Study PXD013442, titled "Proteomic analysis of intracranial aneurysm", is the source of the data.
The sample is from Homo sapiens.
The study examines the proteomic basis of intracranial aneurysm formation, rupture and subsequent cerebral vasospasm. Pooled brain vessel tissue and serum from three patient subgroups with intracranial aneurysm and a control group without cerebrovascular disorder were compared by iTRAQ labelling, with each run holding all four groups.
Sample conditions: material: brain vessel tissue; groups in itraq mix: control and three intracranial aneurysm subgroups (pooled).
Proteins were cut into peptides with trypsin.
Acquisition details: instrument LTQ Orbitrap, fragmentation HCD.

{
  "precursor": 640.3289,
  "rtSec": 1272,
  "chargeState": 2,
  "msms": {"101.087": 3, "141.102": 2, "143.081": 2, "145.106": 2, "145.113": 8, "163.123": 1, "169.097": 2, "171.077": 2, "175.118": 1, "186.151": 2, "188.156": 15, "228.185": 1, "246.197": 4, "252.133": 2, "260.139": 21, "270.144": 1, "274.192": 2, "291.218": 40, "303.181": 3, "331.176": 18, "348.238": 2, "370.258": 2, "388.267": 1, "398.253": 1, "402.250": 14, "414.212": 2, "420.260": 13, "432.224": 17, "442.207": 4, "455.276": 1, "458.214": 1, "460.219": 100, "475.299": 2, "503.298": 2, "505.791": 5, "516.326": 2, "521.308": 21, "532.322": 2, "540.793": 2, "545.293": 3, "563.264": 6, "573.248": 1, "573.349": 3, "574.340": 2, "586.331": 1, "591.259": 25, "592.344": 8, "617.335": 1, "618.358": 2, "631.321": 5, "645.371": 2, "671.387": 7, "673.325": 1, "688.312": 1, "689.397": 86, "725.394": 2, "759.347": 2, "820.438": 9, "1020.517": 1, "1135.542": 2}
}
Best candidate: [+144.1021]-DAEMPATEK[+144.1021] (confident)
Modified residues: an iTRAQ 4-plex tag on the N-terminus and an iTRAQ 4-plex tag on K9
Molecular formula: C48[13C]6H90N12[15N]2O19S
Calculated monoisotopic mass: 1278.6369 Da
Matched intensity: 84%
Bond coverage: 8 of 8
Taxon: Homo sapiens
Measured neutral mass: 1278.643 Da
Fragment matches:
mz,ion
141.102,internal PA-CO
169.097,internal PA
252.133,internal PAT-H2O
260.139,b1
270.144,internal PAT
274.192,y1-NH3
291.218,y1
303.181,a2
331.176,b2
402.250,y2-H2O
420.260,y2
432.224,a3
442.207,b3-H2O
460.219,b3
503.298,y3-H2O
521.308,y3
563.264,a4
573.248,b4-H2O
574.340,y4-H2O
591.259,b4
592.344,y4
631.321,parent-H2O 2+
671.387,y5-H2O
688.312,b5
689.397,y5
759.347,b6
820.438,y6
1020.517,y8